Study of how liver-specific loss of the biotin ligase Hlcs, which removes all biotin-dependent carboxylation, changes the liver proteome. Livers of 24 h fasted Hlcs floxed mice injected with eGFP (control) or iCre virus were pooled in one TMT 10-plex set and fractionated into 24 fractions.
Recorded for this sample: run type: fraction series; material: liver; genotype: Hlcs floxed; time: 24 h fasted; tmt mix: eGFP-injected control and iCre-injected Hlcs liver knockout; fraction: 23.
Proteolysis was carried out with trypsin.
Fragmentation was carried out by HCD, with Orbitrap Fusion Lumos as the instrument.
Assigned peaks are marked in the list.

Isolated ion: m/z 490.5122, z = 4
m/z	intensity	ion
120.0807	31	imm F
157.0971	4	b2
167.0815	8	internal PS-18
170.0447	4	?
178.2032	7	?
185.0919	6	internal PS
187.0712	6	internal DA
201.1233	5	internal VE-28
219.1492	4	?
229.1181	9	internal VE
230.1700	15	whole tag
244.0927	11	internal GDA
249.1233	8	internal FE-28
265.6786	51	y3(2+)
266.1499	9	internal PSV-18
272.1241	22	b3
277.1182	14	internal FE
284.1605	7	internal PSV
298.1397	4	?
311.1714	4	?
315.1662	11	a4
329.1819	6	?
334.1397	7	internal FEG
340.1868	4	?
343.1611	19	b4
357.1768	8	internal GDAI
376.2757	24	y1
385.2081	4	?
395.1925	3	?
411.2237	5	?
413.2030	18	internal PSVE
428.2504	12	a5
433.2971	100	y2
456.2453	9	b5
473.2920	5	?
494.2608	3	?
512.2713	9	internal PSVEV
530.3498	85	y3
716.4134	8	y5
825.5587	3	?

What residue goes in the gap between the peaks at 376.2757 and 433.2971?
With a residue mass of 57.0215, glycine (G) matches the gap of 57.0214.

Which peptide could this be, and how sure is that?
VGDAIPSVEVFEGEPGK[TMT6plex] (confident)

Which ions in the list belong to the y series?
y1, y2, y3 and y5.

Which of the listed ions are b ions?
b2, b3, b4 and b5.

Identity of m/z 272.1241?
What appears at m/z 272.1241 is b3, namely the first 3 residues (VGD), charge 1+.